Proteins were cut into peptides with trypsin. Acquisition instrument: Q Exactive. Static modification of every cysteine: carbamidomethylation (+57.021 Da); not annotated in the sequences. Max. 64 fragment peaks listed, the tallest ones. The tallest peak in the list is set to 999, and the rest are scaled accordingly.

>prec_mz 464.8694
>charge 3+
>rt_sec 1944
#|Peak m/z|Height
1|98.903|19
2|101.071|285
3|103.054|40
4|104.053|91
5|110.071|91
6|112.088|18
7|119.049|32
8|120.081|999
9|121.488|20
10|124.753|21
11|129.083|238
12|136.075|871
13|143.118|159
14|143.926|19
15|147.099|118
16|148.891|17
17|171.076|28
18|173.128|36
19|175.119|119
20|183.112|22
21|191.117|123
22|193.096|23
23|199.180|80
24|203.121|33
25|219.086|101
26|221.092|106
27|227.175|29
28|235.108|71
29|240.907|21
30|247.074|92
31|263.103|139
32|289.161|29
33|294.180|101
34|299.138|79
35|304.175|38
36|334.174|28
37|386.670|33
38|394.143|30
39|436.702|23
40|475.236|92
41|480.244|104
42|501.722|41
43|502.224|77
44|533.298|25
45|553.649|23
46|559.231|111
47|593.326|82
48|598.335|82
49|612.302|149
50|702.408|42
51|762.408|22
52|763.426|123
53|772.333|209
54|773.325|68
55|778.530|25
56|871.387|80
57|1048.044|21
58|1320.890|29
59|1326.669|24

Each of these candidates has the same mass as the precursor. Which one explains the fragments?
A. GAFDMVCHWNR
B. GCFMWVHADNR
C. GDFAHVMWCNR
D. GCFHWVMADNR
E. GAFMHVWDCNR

It's A: GAFDMVCHWNR. Matched b and y ion counts: 9 for A, 2 for B, 3 for C, 2 for D and 3 for E.

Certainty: 0.99
Peak identities: 101.07 [a2], 104.05 [imm(M)], 110.07 [imm(H)], 112.09 [imm(R-NH3)], 120.08 [imm(F)], 175.12 [y1], 289.16 [y2], 386.67 [y5 2+], 394.14 [internal-FDM], 475.24 [y3], 501.72 [y7 2+], 559.23 [y8 2+], 612.30 [y4], 772.33 [y5], 871.39 [y6]